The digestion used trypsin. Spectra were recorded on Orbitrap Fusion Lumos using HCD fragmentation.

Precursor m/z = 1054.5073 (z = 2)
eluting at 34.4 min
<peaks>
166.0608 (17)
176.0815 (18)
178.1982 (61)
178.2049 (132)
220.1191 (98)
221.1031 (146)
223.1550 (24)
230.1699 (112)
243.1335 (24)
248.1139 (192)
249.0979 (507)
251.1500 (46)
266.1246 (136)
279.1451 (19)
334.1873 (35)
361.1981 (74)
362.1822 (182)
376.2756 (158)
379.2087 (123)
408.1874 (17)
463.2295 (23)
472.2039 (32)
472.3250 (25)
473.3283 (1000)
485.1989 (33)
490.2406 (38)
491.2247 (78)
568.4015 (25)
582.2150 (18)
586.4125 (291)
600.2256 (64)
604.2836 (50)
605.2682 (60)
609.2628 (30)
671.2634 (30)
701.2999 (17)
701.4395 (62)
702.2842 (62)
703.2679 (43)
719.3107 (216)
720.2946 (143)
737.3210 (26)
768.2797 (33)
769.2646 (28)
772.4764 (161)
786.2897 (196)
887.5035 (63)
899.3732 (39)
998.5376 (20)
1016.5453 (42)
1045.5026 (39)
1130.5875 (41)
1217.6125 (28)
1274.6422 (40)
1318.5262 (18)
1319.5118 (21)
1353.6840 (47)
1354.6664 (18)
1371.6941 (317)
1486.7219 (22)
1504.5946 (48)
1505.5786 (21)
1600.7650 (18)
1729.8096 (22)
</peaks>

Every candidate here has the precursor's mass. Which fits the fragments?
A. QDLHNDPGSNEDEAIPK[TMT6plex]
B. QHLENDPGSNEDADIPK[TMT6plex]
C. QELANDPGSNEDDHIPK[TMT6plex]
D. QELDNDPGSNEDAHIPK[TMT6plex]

B
b and y ions matched to peaks: 3 for A, 17 for B, 3 for C and 3 for D.

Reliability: 99%
Matched peaks: 223.1550 (int(HL-CO)) | 230.1699 (cleaved tag) | 243.1335 (int(LE)) | 248.1139 (b2-H2O) | 249.0979 (b2-NH3) | 251.1500 (int(HL)) | 266.1246 (b2) | 361.1981 (b3-H2O) | 362.1822 (b3-NH3) | 376.2756 (y1) | 379.2087 (b3) | 472.2039 (int(LEND)) | 473.3283 (y2) | 485.1989 (int(PGSNE)) | 490.2406 (b4-H2O) | 491.2247 (b4-NH3) | 568.4015 (y3-H2O) | 586.4125 (y3) | 600.2256 (int(PGSNED)) | 604.2836 (b5-H2O) | 605.2682 (b5-NH3) | 701.4395 (y4) | 719.3107 (b6-H2O) | 720.2946 (b6-NH3) | 737.3210 (b6) | 772.4764 (y5) | 887.5035 (y6) | 998.5376 (y7-H2O) | 1016.5453 (y7) | 1045.5026 (precursor-H2O 2+) | 1130.5875 (y8) | 1217.6125 (y9) | 1274.6422 (y10) | 1318.5262 (b12-H2O) | 1319.5118 (b12-NH3) | 1353.6840 (y11-H2O) | 1354.6664 (y11-NH3) | 1371.6941 (y11) | 1486.7219 (y12) | 1504.5946 (b14-H2O) | 1505.5786 (b14-NH3) | 1600.7650 (y13) | 1729.8096 (y14)